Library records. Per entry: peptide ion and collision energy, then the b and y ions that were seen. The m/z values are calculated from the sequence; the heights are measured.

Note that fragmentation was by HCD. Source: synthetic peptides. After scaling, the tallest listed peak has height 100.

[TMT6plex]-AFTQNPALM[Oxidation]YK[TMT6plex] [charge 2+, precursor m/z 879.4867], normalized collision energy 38
(301.207, 100) = b1
(376.276, 65) = y1
(448.276, 66) = b2
(484.278, 2) = y6 2+
(539.339, 51) = y2
(549.323, 44) = b3
(677.382, 52) = b4
(686.374, 8) = y3
(791.425, 75) = b5
(799.459, 3) = y4
(888.478, 9) = b6
(959.515, 26) = b7
(967.548, 10) = y6
(1072.599, 17) = b8
(1081.591, 2) = y7
(1219.634, 1) = b9

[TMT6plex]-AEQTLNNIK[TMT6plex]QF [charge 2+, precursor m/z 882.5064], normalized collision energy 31
(166.086, 5) = y1
(301.207, 35) = b1
(430.250, 48) = b2
(558.308, 39) = b3
(651.403, 64) = y3
(659.356, 34) = b4
(735.938, 100) = b9 2+
(764.487, 16) = y4
(772.440, 30) = b5
(799.967, 81) = b10 2+
(878.530, 26) = y5
(886.483, 36) = b6
(992.573, 44) = y6
(1000.526, 52) = b7
(1105.657, 26) = y7
(1113.610, 43) = b8
(1206.704, 32) = y8
(1334.763, 21) = y9
(1463.806, 18) = y10

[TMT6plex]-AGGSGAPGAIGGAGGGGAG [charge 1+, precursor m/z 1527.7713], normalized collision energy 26
(301.207, 3) = b1
(358.229, 2) = b2
(415.250, 2) = b3
(502.282, 6) = b4
(503.221, 2) = y8
(559.304, 7) = b5
(560.242, 7) = y9
(630.341, 58) = b6
(673.326, 4) = y10
(727.394, 4) = b7
(744.363, 1) = y11
(784.415, 9) = b8
(855.452, 33) = b9
(898.438, 100) = y13
(968.536, 70) = b10
(969.475, 6) = y14
(1025.558, 15) = b11
(1026.496, 6) = y15
(1082.579, 10) = b12
(1113.528, 2) = y16
(1153.616, 23) = b13
(1170.550, 3) = y17
(1210.638, 9) = b14
(1227.571, 11) = y18
(1267.659, 9) = b15
(1324.681, 9) = b16
(1381.702, 7) = b17
(1452.739, 19) = b18

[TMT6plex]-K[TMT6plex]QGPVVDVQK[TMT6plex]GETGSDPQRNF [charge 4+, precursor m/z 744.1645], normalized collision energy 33
(294.218, 2) = b1 2+
(358.247, 2) = b2 2+
(386.758, 4) = b3 2+
(484.818, 5) = b5 2+
(534.352, 3) = b6 2+
(589.708, 3) = b10 3+
(591.866, 13) = b7 2+
(608.715, 1) = b11 3+
(641.400, 2) = b8 2+
(651.729, 6) = b12 3+
(661.342, 50) = y5
(685.412, 2) = b13 3+
(704.419, 1) = b14 3+
(705.429, 2) = b9 2+
(733.430, 5) = b15 3+
(771.772, 100) = b16 3+
(896.463, 4) = y14 2+
(953.976, 1) = y15 2+
(1003.511, 1) = y16 2+

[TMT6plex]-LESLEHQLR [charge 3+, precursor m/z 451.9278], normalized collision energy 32
(175.119, 32) = y1
(277.164, 68) = y4 2+
(288.203, 26) = y2
(341.685, 5) = y5 2+
(343.254, 15) = b1
(416.262, 65) = y3
(441.743, 5) = y7 2+
(469.761, 11) = b6 2+
(472.297, 40) = b2
(533.790, 11) = b7 2+
(553.320, 88) = y4
(559.329, 100) = b3
(590.332, 3) = b8 2+
(672.413, 49) = b4
(682.363, 45) = y5
(795.447, 5) = y6
(801.456, 52) = b5
(882.479, 6) = y7
(1011.522, 3) = y8

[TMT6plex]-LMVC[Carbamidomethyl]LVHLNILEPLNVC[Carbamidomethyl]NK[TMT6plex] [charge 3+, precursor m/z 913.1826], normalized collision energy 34
(343.254, 11) = b1
(376.276, 19) = y1
(474.295, 4) = b2
(490.319, 7) = y2
(537.302, 10) = y7 2+
(541.806, 62) = b7 2+
(573.363, 9) = b3
(598.348, 36) = b8 2+
(650.349, 28) = y3
(655.370, 100) = b9 2+
(711.912, 62) = b10 2+
(733.394, 12) = b4
(768.454, 20) = b11 2+
(832.975, 32) = b12 2+
(846.478, 26) = b5
(863.461, 14) = y5
(881.501, 5) = b13 2+
(945.546, 55) = b6
(946.535, 19) = y14 2+
(976.545, 6) = y6
(1044.599, 4) = b16 2+
(1073.598, 70) = y7
(1082.605, 5) = b7
(1195.689, 3) = b8
(1202.640, 19) = y8
(1309.732, 3) = b9
(1315.724, 18) = y9
(1428.808, 5) = y10
(1542.851, 5) = y11

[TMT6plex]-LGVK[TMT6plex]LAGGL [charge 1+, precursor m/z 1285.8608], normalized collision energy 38
(343.254, 20) = b1
(400.276, 36) = b2
(499.344, 39) = b3
(787.524, 23) = y6
(856.602, 100) = b4
(886.592, 5) = y7
(943.614, 20) = y8
(969.686, 43) = b5
(1040.723, 24) = b6
(1097.745, 10) = b7
(1154.766, 6) = b8

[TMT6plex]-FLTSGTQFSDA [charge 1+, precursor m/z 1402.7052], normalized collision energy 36
(377.239, 100) = b1
(490.323, 66) = b2
(591.370, 46) = b3
(678.402, 28) = b4
(735.424, 29) = b5
(836.472, 27) = b6
(964.530, 28) = b7
(1111.599, 8) = b8
(1313.657, 10) = b10

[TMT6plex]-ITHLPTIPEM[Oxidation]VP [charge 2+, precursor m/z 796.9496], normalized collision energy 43
(116.071, 10) = y1
(215.139, 3) = y2
(343.254, 21) = b1
(444.302, 34) = b2
(446.776, 12) = b6 2+
(503.318, 2) = b7 2+
(581.361, 100) = b3
(616.366, 2) = b9 2+
(694.445, 75) = b4
(791.498, 2) = b5
(892.545, 9) = b6
(1005.629, 3) = b7

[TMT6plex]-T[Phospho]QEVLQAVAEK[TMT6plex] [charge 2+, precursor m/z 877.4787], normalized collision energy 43
(376.276, 100) = y1
(411.184, 17) = b1
(505.318, 39) = y2
(576.355, 65) = y3
(668.285, 11) = b3
(675.424, 27) = y4
(746.461, 29) = y5
(767.354, 8) = b4
(874.520, 10) = y6
(987.604, 13) = y7
(1086.672, 4) = y8

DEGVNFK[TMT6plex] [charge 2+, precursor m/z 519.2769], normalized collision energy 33
(245.077, 39) = b2
(302.098, 68) = b3
(376.276, 72) = y1
(401.167, 7) = b4
(523.344, 42) = y2
(637.387, 100) = y3
(736.456, 3) = y4
(793.477, 16) = y5

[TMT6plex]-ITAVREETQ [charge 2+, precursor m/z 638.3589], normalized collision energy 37
(147.076, 42) = y1
(248.124, 48) = y2
(343.254, 75) = b1
(385.758, 27) = b5 2+
(444.302, 26) = b2
(450.279, 9) = b6 2+
(514.801, 77) = b7 2+
(515.339, 45) = b3
(565.324, 38) = b8 2+
(614.407, 60) = b4
(662.310, 11) = y5
(761.379, 15) = y6
(832.416, 20) = y7
(933.464, 100) = y8

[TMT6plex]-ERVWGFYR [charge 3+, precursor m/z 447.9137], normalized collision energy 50
(175.119, 100) = y1
(258.161, 41) = b2 2+
(338.182, 21) = y2
(359.213, 51) = b1
(400.734, 2) = b4 2+
(429.245, 7) = b5 2+
(485.251, 7) = y3
(515.314, 5) = b2
(542.272, 39) = y4
(614.382, 2) = b3
(728.352, 14) = y5
(827.420, 6) = y6
(857.483, 2) = b5